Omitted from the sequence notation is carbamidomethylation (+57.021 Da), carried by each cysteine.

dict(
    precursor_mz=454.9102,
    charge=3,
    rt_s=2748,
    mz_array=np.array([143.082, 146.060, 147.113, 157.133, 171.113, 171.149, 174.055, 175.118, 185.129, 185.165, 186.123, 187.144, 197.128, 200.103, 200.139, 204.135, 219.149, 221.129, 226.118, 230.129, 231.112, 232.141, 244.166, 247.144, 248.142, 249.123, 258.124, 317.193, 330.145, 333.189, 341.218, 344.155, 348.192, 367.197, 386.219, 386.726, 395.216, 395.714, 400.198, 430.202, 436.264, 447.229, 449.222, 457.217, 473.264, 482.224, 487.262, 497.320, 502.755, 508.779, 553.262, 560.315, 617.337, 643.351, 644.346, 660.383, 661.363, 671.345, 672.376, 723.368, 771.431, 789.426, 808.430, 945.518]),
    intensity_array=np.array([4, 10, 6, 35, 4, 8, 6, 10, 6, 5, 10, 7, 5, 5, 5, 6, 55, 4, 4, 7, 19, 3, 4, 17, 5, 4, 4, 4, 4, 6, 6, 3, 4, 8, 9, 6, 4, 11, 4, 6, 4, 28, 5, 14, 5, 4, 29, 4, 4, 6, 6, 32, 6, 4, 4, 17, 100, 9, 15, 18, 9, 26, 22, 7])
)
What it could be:
  QFAAGVEYRPPK, probability 99%
Modifications: none
Elemental formula: C63H95N17O17
Mass error: -0.3 ppm
Explained intensity: 18%
Protein match: Anti-sigma factor, negative regulator of sigma24 activity (rseB, Q1LKM6)
Residues whose order the peaks leave open: Q1-A3, G5-V6
Annotation: 147.113 -> y1 +K | 244.166 -> y2 +P | 341.218 -> y3 +P | 171.113 -> y3^2 | 497.320 -> y4 +R | 660.383 -> y5 +Y | 789.426 -> y6 +E | 395.216 -> y6^2 | 945.518 -> y8 +GV | 473.264 -> y8^2 | 508.779 -> y9^2 +A | 643.351 -> y5-NH3 | 258.124 -> b2-H2O | 330.145 -> b3-NH3 | 400.198 -> b4-H2O | 457.217 -> b5-H2O | 502.755 -> b9-H2O^2 | 248.142 -> a2
Probably co-isolated: VFTLNTGR (2+, m/z 454.25): 175.118 -> y1 | 232.141 -> y2 | 247.144 -> b2 | 333.189 -> y3 | 348.192 -> b3 | 447.229 -> y4 | 560.315 -> y5 | 661.363 -> y6 | 808.430 -> y7

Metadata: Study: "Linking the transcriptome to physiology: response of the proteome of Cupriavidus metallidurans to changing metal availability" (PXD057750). The analysed material came from Cupriavidus metallidurans CH34. Conditions of this sample: medium: Tris-buffered mineral salt medium with sodium gluconate. Digestion enzyme: trypsin. The fragmentation method was HCD, and the measurements were made on Orbitrap Exploris 480.